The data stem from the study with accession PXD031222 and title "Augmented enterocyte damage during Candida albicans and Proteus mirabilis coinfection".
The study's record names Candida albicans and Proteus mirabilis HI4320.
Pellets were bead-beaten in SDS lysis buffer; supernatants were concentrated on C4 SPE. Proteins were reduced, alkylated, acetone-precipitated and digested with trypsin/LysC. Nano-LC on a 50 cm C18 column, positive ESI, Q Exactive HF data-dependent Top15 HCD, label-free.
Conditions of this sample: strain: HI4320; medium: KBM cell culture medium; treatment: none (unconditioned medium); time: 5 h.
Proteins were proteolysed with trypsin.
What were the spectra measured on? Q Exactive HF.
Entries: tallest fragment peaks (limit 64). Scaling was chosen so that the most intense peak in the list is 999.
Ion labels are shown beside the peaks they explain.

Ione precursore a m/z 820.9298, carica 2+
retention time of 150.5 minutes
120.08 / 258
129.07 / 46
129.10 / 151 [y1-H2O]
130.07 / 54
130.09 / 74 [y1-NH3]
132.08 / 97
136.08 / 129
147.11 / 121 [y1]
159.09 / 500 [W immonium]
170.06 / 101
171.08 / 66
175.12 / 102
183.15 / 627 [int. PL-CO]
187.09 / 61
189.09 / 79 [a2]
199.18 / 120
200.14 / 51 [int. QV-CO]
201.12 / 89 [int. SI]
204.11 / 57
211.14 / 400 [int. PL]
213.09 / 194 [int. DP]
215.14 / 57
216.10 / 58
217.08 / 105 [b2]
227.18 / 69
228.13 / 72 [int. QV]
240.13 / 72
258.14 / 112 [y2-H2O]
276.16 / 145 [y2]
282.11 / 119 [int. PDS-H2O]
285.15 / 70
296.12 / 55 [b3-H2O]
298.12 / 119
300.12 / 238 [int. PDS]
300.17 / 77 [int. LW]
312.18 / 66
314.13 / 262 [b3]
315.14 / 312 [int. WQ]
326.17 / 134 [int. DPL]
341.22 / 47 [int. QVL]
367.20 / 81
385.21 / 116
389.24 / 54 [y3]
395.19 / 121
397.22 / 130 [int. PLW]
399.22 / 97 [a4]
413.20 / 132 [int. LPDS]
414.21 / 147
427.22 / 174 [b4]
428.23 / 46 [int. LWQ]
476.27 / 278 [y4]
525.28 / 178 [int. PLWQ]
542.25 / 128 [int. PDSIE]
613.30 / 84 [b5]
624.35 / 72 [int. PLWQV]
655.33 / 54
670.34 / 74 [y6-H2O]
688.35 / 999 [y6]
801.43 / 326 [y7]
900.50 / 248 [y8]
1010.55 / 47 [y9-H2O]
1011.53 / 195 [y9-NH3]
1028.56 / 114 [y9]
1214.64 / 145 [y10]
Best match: TDPLWQVLPDSIEK
Estimated probability: 99%
Mods: none
Molecular formula: C75H117N17O24
Calculated monoisotopic mass: 1639.8457 Da
Precursor error: -0.4 ppm
Explained intensity: 78%
Bonds covered: 11 of 13
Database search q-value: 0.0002
Protein match: Protease 3 (ptrA, B4F2F8)
Organism: Proteus mirabilis
Precursor neutral mass: 1639.845 Da